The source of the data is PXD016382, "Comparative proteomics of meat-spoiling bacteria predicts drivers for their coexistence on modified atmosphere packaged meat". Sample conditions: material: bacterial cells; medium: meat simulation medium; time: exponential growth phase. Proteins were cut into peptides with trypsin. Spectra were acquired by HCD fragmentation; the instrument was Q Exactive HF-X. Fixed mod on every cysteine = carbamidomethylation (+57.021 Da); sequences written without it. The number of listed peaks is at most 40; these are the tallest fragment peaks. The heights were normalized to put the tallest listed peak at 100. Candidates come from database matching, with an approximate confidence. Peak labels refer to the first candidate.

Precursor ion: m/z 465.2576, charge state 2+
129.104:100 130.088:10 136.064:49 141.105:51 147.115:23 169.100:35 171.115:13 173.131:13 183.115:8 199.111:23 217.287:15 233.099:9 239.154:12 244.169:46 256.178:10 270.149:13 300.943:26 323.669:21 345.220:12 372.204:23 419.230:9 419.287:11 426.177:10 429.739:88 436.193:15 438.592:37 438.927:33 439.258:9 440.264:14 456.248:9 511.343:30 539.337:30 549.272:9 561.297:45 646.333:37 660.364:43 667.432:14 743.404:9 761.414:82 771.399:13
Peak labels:
147.115	y(1)
244.169	y(2)
345.220	y(3)
561.297	y(5)
660.364	y(6)
761.414	y(7)
429.739	y(8)^2
169.100	b(2)
270.149	b(3)
456.248	b(5)
129.104	y(1)-H2O
130.088	y(1)-NH3
743.404	y(7)-H2O
372.204	y(7)-H2O^2
141.105	a(2)
171.115	int. PT-CO
199.111	int. PT
Sequences that fit: {"APTVSETPK": 0.99}
Elemental formula: C40H68N10O15; Monoisotopic mass: 928.4866 Da; Bonds covered: 8 of 8; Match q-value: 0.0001; Observed mass: 928.501 Da